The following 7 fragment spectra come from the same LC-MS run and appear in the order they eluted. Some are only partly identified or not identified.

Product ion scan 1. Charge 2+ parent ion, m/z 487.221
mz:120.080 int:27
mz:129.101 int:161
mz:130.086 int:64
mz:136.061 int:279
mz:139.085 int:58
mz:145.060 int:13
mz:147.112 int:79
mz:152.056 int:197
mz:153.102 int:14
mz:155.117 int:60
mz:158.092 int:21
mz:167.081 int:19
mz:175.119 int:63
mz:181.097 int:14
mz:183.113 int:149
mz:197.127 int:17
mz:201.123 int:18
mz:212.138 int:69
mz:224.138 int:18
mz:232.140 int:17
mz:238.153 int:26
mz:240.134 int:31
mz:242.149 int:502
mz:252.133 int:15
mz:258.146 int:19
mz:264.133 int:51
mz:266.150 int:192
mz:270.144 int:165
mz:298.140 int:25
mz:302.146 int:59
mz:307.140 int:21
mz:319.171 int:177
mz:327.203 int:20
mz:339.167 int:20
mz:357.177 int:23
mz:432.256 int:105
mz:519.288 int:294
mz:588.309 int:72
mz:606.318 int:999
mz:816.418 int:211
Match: SS(+79.97)ISSISGR
Confidence: moderate
Not ruled out: S(+79.97)SISSISGR [very low]
Same sequence; the site is what is uncertain.
What each peak is for the first candidate:
mz:120.080 int:27 (?)
mz:129.101 int:161 (?)
mz:130.086 int:64 (?)
mz:136.061 int:279 (?)
mz:139.085 int:58 (?)
mz:145.060 int:13 (int(SG))
mz:147.112 int:79 (?)
mz:152.056 int:197 (?)
mz:153.102 int:14 (?)
mz:155.117 int:60 (?)
mz:158.092 int:21 (y1-NH3)
mz:167.081 int:19 (?)
mz:175.119 int:63 (y1)
mz:181.097 int:14 (?)
mz:183.113 int:149 (int(IS-H2O))
mz:197.127 int:17 (?)
mz:201.123 int:18 (int(IS))
mz:212.138 int:69 (?)
mz:224.138 int:18 (?)
mz:232.140 int:17 (y2)
mz:238.153 int:26 (?)
mz:240.134 int:31 (int(ISG-H2O))
mz:242.149 int:502 (?)
mz:252.133 int:15 (?)
mz:258.146 int:19 (int(ISG))
mz:264.133 int:51 (?)
mz:266.150 int:192 (?)
mz:270.144 int:165 (b3-H3PO4)
mz:298.140 int:25 (?)
mz:302.146 int:59 (y3-NH3)
mz:307.140 int:21 (?)
mz:319.171 int:177 (y3)
mz:327.203 int:20 (?)
mz:339.167 int:20 (?)
mz:357.177 int:23 (b4-H3PO4)
mz:432.256 int:105 (y4)
mz:519.288 int:294 (y5)
mz:588.309 int:72 (y6-H2O)
mz:606.318 int:999 (y6)
mz:816.418 int:211 (?)

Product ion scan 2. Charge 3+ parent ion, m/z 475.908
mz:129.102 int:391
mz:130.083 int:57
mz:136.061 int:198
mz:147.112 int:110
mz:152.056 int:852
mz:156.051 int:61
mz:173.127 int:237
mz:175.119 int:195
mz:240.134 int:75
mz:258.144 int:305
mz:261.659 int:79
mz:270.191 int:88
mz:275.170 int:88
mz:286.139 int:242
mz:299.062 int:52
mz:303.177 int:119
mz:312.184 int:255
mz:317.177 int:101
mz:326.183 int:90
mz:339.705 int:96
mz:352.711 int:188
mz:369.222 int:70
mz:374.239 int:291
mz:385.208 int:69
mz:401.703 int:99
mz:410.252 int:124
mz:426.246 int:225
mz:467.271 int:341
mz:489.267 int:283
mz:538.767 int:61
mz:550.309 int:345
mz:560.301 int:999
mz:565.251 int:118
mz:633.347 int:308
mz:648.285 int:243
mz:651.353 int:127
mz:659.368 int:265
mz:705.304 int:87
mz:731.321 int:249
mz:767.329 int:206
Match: RLS(+79.97)AGTTVADVQK
Confidence: very high
Modifications: phosphorylation on S3; Bonds covered: 8 of 12
What each peak is:
mz:129.102 int:391 (y1-H2O)
mz:130.083 int:57 (?)
mz:136.061 int:198 (?)
mz:147.112 int:110 (y1)
mz:152.056 int:852 (?)
mz:156.051 int:61 (?)
mz:173.127 int:237 (?)
mz:175.119 int:195 (?)
mz:240.134 int:75 (?)
mz:258.144 int:305 (y2-NH3)
mz:261.659 int:79 (?)
mz:270.191 int:88 (b2)
mz:275.170 int:88 (y2)
mz:286.139 int:242 (int(VAD))
mz:299.062 int:52 (?)
mz:303.177 int:119 (?)
mz:312.184 int:255 (?)
mz:317.177 int:101 (?)
mz:326.183 int:90 (?)
mz:339.705 int:96 (?)
mz:352.711 int:188 (?)
mz:369.222 int:70 (?)
mz:374.239 int:291 (y3)
mz:385.208 int:69 (int(VADV))
mz:401.703 int:99 (?)
mz:410.252 int:124 (b4-H3PO4)
mz:426.246 int:225 (?)
mz:467.271 int:341 (b5-H3PO4)
mz:489.267 int:283 (y4)
mz:538.767 int:61 (?)
mz:550.309 int:345 (?)
mz:560.301 int:999 (y5)
mz:565.251 int:118 (b5)
mz:633.347 int:308 (?)
mz:648.285 int:243 (b6-H2O)
mz:651.353 int:127 (?)
mz:659.368 int:265 (y6)
mz:705.304 int:87 (?)
mz:731.321 int:249 (?)
mz:767.329 int:206 (?)

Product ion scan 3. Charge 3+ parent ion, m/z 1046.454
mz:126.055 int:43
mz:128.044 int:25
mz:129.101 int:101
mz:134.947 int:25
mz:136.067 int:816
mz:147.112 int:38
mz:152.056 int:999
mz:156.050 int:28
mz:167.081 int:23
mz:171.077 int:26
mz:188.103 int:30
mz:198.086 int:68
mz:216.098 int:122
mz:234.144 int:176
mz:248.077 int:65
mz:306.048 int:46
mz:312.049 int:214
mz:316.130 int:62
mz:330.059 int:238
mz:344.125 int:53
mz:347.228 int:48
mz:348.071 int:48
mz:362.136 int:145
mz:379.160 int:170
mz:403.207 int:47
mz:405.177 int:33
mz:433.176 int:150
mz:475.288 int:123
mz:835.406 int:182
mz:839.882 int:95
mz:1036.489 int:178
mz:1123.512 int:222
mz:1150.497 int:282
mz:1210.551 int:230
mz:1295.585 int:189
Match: QSYAPAPHPM(+15.99)APPS(+79.97)PSTNSSSNSSGEQLSK
Confidence: moderate
Not ruled out: QSYAPAPHPM(+15.99)APPSPS(+79.97)TNSSSNSSGEQLSK [very low]
Same sequence; the site is what is uncertain.
What each peak is for the first candidate:
mz:126.055 int:43 (?)
mz:128.044 int:25 (?)
mz:129.101 int:101 (y1-H2O)
mz:134.947 int:25 (?)
mz:136.067 int:816 (?)
mz:147.112 int:38 (y1)
mz:152.056 int:999 (?)
mz:156.050 int:28 (?)
mz:167.081 int:23 (?)
mz:171.077 int:26 (?)
mz:188.103 int:30 (a2)
mz:198.086 int:68 (b2-H2O)
mz:216.098 int:122 (b2)
mz:234.144 int:176 (y2)
mz:248.077 int:65 (?)
mz:306.048 int:46 (?)
mz:312.049 int:214 (?)
mz:316.130 int:62 (int(PM(+15.99)A))
mz:330.059 int:238 (?)
mz:344.125 int:53 (?)
mz:347.228 int:48 (y3)
mz:348.071 int:48 (?)
mz:362.136 int:145 (b3-NH3)
mz:379.160 int:170 (b3)
mz:403.207 int:47 (int(PAPH))
mz:405.177 int:33 (?)
mz:433.176 int:150 (b4-NH3)
mz:475.288 int:123 (y4)
mz:835.406 int:182 (y8)
mz:839.882 int:95 (y17-H3PO4(2+))
mz:1036.489 int:178 (y10)
mz:1123.512 int:222 (y11)
mz:1150.497 int:282 (b11-NH3)
mz:1210.551 int:230 (y12)
mz:1295.585 int:189 (y26-H3PO4(2+))

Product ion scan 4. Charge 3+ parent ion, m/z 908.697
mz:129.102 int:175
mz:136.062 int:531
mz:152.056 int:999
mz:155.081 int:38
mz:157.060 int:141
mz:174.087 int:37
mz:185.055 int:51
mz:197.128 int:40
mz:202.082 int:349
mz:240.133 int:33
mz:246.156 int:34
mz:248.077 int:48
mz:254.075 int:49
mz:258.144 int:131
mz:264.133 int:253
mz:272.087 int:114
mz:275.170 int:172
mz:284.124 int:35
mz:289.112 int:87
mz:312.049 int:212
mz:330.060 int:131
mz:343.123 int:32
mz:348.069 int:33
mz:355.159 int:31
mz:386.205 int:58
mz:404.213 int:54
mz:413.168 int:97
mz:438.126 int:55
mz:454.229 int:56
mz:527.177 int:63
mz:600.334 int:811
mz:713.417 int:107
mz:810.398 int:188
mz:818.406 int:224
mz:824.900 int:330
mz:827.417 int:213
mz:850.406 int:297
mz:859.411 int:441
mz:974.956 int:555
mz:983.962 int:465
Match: SNSS(+79.97)DAPGEESSS(+79.97)ETEKEIPVEQK
Confidence: very low
Not ruled out: SNSS(+79.97)DAPGEES(+79.97)SSETEKEIPVEQK [very low]; SNSS(+79.97)DAPGEESS(+79.97)SETEKEIPVEQK [very low]; SNSS(+79.97)DAPGEESSSET(+79.97)EKEIPVEQK [very low]
Same sequence; the site is what is uncertain.
What each peak is for the first candidate:
mz:129.102 int:175 (y1-H2O)
mz:136.062 int:531 (?)
mz:152.056 int:999 (?)
mz:155.081 int:38 (?)
mz:157.060 int:141 (?)
mz:174.087 int:37 (a2)
mz:185.055 int:51 (b2-NH3)
mz:197.128 int:40 (?)
mz:202.082 int:349 (b2)
mz:240.133 int:33 (?)
mz:246.156 int:34 (?)
mz:248.077 int:48 (?)
mz:254.075 int:49 (?)
mz:258.144 int:131 (y2-NH3)
mz:264.133 int:253 (?)
mz:272.087 int:114 (b3-NH3)
mz:275.170 int:172 (y2)
mz:284.124 int:35 (int(DAP))
mz:289.112 int:87 (b3)
mz:312.049 int:212 (?)
mz:330.060 int:131 (?)
mz:343.123 int:32 (?)
mz:348.069 int:33 (?)
mz:355.159 int:31 (int(APGE))
mz:386.205 int:58 (y3-H2O)
mz:404.213 int:54 (y3)
mz:413.168 int:97 (int(PGEE))
mz:438.126 int:55 (?)
mz:454.229 int:56 (int(PVEQ))
mz:527.177 int:63 (?)
mz:600.334 int:811 (y5)
mz:713.417 int:107 (y6)
mz:810.398 int:188 (?)
mz:818.406 int:224 (?)
mz:824.900 int:330 (?)
mz:827.417 int:213 (?)
mz:850.406 int:297 (?)
mz:859.411 int:441 (?)
mz:974.956 int:555 (?)
mz:983.962 int:465 (?)

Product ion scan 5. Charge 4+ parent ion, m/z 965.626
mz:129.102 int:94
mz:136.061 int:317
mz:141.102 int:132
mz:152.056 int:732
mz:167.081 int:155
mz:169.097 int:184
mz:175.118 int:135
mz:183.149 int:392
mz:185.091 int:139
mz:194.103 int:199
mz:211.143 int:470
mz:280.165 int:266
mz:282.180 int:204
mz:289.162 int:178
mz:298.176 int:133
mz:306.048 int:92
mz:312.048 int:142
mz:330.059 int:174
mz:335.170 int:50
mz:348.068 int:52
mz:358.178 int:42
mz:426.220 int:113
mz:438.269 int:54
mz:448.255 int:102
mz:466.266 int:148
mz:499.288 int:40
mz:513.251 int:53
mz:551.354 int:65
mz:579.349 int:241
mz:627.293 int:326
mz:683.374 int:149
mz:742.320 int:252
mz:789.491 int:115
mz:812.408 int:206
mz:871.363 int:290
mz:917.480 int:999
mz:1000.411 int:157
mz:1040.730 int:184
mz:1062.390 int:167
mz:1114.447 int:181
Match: LPAPSLPLM(+15.99)M(+15.99)EGNGNGHEHC(+57.02)S(+79.97)DC(+57.02)ENEEDNSHNR
Confidence: high
Modifications: oxidation on M9, oxidation on M10, carbamidomethylation on C20, phosphorylation on S21 and carbamidomethylation on C23; Bonds covered: 14 of 32
What each peak is:
mz:129.102 int:94 (?)
mz:136.061 int:317 (?)
mz:141.102 int:132 (int(PA-CO))
mz:152.056 int:732 (?)
mz:167.081 int:155 (int(PS-H2O))
mz:169.097 int:184 (int(PA))
mz:175.118 int:135 (y1)
mz:183.149 int:392 (a2)
mz:185.091 int:139 (int(PS))
mz:194.103 int:199 (?)
mz:211.143 int:470 (b2)
mz:280.165 int:266 (int(PSL-H2O))
mz:282.180 int:204 (b3)
mz:289.162 int:178 (y2)
mz:298.176 int:133 (int(PSL))
mz:306.048 int:92 (?)
mz:312.048 int:142 (?)
mz:330.059 int:174 (?)
mz:335.170 int:50 (?)
mz:348.068 int:52 (?)
mz:358.178 int:42 (int(PLM(+15.99)))
mz:426.220 int:113 (y3)
mz:438.269 int:54 (a5)
mz:448.255 int:102 (b5-H2O)
mz:466.266 int:148 (b5)
mz:499.288 int:40 (?)
mz:513.251 int:53 (y4)
mz:551.354 int:65 (a6)
mz:579.349 int:241 (b6)
mz:627.293 int:326 (y5)
mz:683.374 int:149 (?)
mz:742.320 int:252 (y6)
mz:789.491 int:115 (b8)
mz:812.408 int:206 (?)
mz:871.363 int:290 (y7)
mz:917.480 int:999 (?)
mz:1000.411 int:157 (y8)
mz:1040.730 int:184 (?)
mz:1062.390 int:167 (?)
mz:1114.447 int:181 (y9)

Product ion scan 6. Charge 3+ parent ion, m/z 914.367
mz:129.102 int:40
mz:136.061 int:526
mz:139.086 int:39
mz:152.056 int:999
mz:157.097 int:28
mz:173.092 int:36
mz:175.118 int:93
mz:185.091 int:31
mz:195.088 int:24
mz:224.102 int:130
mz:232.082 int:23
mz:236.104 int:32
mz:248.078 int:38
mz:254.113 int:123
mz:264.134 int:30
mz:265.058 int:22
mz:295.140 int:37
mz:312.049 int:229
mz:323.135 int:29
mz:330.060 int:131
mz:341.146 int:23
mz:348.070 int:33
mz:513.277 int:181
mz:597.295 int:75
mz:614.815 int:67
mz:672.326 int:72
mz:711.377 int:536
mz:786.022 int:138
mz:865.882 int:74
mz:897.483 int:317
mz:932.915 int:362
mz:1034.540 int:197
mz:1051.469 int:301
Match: ATS(+79.97)PSS(+79.97)SVSGDFDDGHHSVPTPGPSR
Confidence: very low
Not ruled out: ATS(+79.97)PS(+79.97)SSVSGDFDDGHHSVPTPGPSR [very low]; ATS(+79.97)PSSS(+79.97)VSGDFDDGHHSVPTPGPSR [very low]
Same sequence; the site is what is uncertain.
What each peak is for the first candidate:
mz:129.102 int:40 (?)
mz:136.061 int:526 (?)
mz:139.086 int:39 (?)
mz:152.056 int:999 (?)
mz:157.097 int:28 (?)
mz:173.092 int:36 (b2)
mz:175.118 int:93 (y1)
mz:185.091 int:31 (?)
mz:195.088 int:24 (?)
mz:224.102 int:130 (?)
mz:232.082 int:23 (?)
mz:236.104 int:32 (?)
mz:248.078 int:38 (?)
mz:254.113 int:123 (?)
mz:264.134 int:30 (?)
mz:265.058 int:22 (?)
mz:295.140 int:37 (?)
mz:312.049 int:229 (?)
mz:323.135 int:29 (?)
mz:330.060 int:131 (?)
mz:341.146 int:23 (?)
mz:348.070 int:33 (?)
mz:513.277 int:181 (y5)
mz:597.295 int:75 (y6-NH3)
mz:614.815 int:67 (y12(2+))
mz:672.326 int:72 (y13(2+))
mz:711.377 int:536 (y7)
mz:786.022 int:138 (?)
mz:865.882 int:74 (?)
mz:897.483 int:317 (y9)
mz:932.915 int:362 (y18(2+))
mz:1034.540 int:197 (y10)
mz:1051.469 int:301 (?)

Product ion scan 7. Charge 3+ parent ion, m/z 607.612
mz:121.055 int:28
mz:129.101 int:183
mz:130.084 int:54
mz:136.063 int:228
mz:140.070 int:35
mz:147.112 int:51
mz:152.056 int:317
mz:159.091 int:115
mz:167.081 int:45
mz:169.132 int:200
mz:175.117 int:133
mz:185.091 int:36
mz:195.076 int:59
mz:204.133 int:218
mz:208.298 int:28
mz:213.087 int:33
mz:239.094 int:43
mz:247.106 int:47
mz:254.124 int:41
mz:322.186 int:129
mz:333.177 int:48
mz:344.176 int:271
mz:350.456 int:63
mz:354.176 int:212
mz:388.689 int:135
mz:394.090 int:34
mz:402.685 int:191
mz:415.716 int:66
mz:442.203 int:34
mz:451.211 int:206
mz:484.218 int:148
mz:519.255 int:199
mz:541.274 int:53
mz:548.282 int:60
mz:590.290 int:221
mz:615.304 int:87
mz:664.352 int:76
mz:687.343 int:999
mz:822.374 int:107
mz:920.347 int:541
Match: ETS(+79.97)PTRGEPVPAWEGK
Confidence: moderate
Not ruled out: ET(+79.97)SPTRGEPVPAWEGK [very low]
Same sequence; the site is what is uncertain.
What each peak is for the first candidate:
mz:121.055 int:28 (?)
mz:129.101 int:183 (y1-H2O)
mz:130.084 int:54 (y1-NH3)
mz:136.063 int:228 (?)
mz:140.070 int:35 (?)
mz:147.112 int:51 (y1)
mz:152.056 int:317 (?)
mz:159.091 int:115 (W immonium)
mz:167.081 int:45 (?)
mz:169.132 int:200 (?)
mz:175.117 int:133 (?)
mz:185.091 int:36 (?)
mz:195.076 int:59 (?)
mz:204.133 int:218 (y2)
mz:208.298 int:28 (?)
mz:213.087 int:33 (b2-H2O)
mz:239.094 int:43 (?)
mz:247.106 int:47 (?)
mz:254.124 int:41 (?)
mz:322.186 int:129 (?)
mz:333.177 int:48 (y3)
mz:344.176 int:271 (y6(2+))
mz:350.456 int:63 (?)
mz:354.176 int:212 (?)
mz:388.689 int:135 (?)
mz:394.090 int:34 (?)
mz:402.685 int:191 (?)
mz:415.716 int:66 (?)
mz:442.203 int:34 (?)
mz:451.211 int:206 (?)
mz:484.218 int:148 (int(PAWE))
mz:519.255 int:199 (y4)
mz:541.274 int:53 (int(PTRGE))
mz:548.282 int:60 (?)
mz:590.290 int:221 (y5)
mz:615.304 int:87 (?)
mz:664.352 int:76 (?)
mz:687.343 int:999 (y6)
mz:822.374 int:107 (?)
mz:920.347 int:541 (b8-H2O)

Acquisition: The biological source of the sample is Mus musculus. Cells lysed in 8 M urea, reduced, alkylated, trypsin-bead digested, C18 desalted; phosphopeptides enriched with TiO2; label-free LC-MS/MS on Q Exactive, Mascot search, Pescal quantification. Sample details: strain: MMTV-PyMT tumour-derived cancer cells; material: cultured tumour epithelial cells; time: 2 days; extract: phosphopeptides (TiO2 enrichment). Protease for the digest: trypsin. Instrument used: Q Exactive.